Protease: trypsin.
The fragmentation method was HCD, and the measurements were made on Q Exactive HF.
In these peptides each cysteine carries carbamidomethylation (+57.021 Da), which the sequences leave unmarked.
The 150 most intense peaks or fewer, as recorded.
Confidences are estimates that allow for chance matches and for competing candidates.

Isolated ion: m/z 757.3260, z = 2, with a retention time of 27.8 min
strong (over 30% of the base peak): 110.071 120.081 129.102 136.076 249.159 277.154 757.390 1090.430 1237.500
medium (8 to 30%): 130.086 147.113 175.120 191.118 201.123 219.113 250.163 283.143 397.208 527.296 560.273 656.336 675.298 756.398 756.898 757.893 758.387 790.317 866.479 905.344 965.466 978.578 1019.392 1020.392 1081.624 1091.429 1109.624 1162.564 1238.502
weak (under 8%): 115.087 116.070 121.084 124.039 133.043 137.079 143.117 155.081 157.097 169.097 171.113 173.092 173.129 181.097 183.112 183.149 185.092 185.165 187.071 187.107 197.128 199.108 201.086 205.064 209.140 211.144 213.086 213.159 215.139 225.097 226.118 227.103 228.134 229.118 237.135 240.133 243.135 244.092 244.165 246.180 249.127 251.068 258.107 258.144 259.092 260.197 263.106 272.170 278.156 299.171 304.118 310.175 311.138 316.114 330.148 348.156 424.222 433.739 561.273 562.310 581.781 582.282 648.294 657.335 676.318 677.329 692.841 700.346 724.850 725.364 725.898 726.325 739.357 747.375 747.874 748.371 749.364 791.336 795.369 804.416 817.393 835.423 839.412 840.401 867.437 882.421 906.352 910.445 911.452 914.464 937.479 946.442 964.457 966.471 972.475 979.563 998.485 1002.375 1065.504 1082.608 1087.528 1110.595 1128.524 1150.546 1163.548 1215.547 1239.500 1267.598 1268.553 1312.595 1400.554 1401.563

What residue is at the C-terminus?
The residue is lysine (K).

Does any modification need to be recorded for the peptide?
No, none.

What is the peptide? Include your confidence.
IYFANDDDYSYK, probability 0.99

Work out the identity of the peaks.
136.076 = imm(Y); 120.081 = imm(F); 249.159 = a2; 129.102 = y1-H2O; 277.154 = b2; 1237.500 = y10; 1090.430 = y9; 147.113 = y1; 1019.392 = y8; 191.118 = int. FA-CO; 1238.502 = y10+i; 219.113 = int. FA; 283.143 = int. YF-CO; 397.208 = y3; 560.273 = y4; 130.086 = y1-NH3; 1091.429 = y9+i; 1020.392 = y8+i; 250.163 = a2+i; 905.344 = y7; 675.298 = y5; 790.317 = y6; 310.175 = y2; 424.222 = b3; 137.079 = imm(Y)+i; 311.138 = int. YF; 1239.500 = y10+2i; 278.156 = b2+i; 121.084 = imm(F)+i; 561.273 = y4+i; 1400.554 = y11; 1002.375 = y8-NH3; 906.352 = y7+i; 1401.563 = y11+i

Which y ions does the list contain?
y1, y2, y3, y4, y5, y6, y7, y8, y9, y10 and y11.

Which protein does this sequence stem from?
Cation-dependent mannose-6-phosphate receptor (PMEA_00016245, A0AAU9X435, Pocillopora meandrina), residues 58 to 69.

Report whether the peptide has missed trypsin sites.
No missed sites.

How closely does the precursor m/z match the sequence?
With a calculated m/z of 757.3277, the error comes to -2.3 ppm.